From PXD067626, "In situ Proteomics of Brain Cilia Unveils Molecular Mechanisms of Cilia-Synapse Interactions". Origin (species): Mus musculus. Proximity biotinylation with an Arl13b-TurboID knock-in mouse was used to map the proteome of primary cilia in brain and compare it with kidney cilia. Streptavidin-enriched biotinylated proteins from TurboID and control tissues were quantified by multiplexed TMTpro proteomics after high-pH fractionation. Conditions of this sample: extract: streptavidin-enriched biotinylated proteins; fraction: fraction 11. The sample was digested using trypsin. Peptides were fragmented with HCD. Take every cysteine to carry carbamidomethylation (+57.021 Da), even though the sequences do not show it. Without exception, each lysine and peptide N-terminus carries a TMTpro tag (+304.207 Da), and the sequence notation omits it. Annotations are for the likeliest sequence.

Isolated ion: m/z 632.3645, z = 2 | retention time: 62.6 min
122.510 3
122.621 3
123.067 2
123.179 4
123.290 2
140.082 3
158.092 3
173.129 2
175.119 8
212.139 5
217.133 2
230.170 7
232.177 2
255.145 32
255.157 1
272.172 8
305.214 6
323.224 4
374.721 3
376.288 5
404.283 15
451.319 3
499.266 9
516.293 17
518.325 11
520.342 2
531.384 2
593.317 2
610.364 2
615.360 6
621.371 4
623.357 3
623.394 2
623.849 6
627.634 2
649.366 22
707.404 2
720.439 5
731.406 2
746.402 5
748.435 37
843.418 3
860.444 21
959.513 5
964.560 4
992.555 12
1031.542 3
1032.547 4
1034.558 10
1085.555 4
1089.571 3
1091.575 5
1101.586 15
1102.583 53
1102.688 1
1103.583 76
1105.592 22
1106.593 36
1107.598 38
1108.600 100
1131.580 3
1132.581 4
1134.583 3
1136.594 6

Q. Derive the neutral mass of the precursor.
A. 1262.714 Da = 2 × (m/z − 1.00728).

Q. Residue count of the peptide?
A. The peptide has 8 residues.

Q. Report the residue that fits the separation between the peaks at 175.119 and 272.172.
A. The interval measures 97.053 and matches proline (P), residue mass 97.053.

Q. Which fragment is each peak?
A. [(175.119, "y1"), (272.172, "y2"), (516.293, "y4"), (615.360, "y5"), (746.402, "y6"), (860.444, "y7"), (404.283, "b1"), (518.325, "b2"), (649.366, "b3"), (748.435, "b4"), (992.555, "b6"), (158.092, "y1-NH3"), (255.145, "y2-NH3"), (499.266, "y4-NH3"), (843.418, "y7-NH3"), (731.406, "b4-NH3"), (376.288, "a1"), (621.371, "a3"), (720.439, "a4"), (964.560, "a6"), (623.357, "parent-H2O²⁺"), (623.849, "parent-NH3²⁺"), (305.214, "cleaved tag")]

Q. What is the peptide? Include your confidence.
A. {"VNMVPFPR": "99%"}